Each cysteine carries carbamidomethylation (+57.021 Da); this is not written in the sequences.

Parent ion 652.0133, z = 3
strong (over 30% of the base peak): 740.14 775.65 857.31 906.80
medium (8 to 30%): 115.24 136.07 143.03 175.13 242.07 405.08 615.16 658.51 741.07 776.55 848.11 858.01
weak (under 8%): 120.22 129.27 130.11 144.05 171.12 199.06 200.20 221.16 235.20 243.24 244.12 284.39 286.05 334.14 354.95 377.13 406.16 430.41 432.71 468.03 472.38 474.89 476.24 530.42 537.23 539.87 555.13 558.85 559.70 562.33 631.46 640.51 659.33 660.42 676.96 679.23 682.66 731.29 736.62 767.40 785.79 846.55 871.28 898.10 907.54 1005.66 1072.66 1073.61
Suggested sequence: (+43.01)-VVYAYSRPEWTALVTR (probable)
Formula: C90H136N24O25; Calculated mass: 1953.0108 Da; Mass error: +3.7 ppm; Share of listed intensity explained: 59%; Cleavages seen: 9 of 15; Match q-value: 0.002; Measured neutral mass: 1953.018 Da; Stretches of unproven order: P8-E9, W10-T15
Ions assigned: immonium Y at 136.07, b1+ at 143.03, y1+ at 175.13, b2+ at 242.07, a3+ at 377.13, b3+ at 405.08, b4+ at 476.24, y10++ at 615.16, y11++ at 658.51, y12++ at 740.14, y13++ at 775.65, y7+ at 846.55, y14-H2O++ at 848.11, y14++ at 857.31, y15++ at 906.80, y9+ at 1072.66, y9+ 13C at 1073.61

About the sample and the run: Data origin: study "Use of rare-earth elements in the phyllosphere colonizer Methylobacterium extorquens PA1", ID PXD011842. Source species: Methylorubrum extorquens PA1. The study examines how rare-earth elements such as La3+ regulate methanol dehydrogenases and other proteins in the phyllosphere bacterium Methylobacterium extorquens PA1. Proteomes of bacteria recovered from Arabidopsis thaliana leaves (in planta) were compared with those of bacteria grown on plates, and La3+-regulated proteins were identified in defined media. Conditions of this sample: strain: PA1; material: bacterial cells. Cleavage enzyme: trypsin. The mass spectrometer used was Orbitrap Fusion, with HCD as the fragmentation method. Fragments were measured at unit resolution, so match them within 0.5 m/z.